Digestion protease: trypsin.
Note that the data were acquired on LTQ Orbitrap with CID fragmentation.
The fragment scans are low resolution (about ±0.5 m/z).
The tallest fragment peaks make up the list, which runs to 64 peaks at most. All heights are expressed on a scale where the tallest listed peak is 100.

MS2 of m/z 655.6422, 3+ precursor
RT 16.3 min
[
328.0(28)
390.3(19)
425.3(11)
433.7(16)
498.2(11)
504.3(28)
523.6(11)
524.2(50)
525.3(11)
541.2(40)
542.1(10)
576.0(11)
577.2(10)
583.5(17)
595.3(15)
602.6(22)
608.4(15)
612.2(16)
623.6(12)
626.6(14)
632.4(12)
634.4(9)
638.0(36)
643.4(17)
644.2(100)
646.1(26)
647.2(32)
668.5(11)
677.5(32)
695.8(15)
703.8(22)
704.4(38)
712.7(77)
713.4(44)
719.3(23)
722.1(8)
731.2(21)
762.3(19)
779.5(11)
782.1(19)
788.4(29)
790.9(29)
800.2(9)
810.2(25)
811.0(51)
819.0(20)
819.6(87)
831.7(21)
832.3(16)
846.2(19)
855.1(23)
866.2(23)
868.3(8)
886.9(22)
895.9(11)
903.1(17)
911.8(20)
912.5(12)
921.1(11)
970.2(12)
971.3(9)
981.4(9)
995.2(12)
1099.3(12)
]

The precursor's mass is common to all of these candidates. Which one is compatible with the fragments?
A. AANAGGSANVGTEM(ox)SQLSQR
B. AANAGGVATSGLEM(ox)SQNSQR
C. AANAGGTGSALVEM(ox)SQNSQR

Selected: B, AANAGGVATSGLEM(ox)SQNSQR. For the b and y ions, the match counts are 12 for A, 24 for B and 16 for C.

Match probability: 99%
Matched peaks:
819.6: y16++
712.7: y13++
524.2: b7-NH3
541.2: b7
677.5: y12++
788.4: b17++
790.9: y15++
504.3: y4
328.0: b4
855.1: y17++
866.2: y7
719.3: y6
731.2: b16++
911.8: y18++
762.3: y14++
583.5: y10++
612.2: b8
433.7: y7++
995.2: y8
632.4: y5
525.3: b7-NH3 M+1
895.9: b19++
542.1: b7 M+1
800.2: b10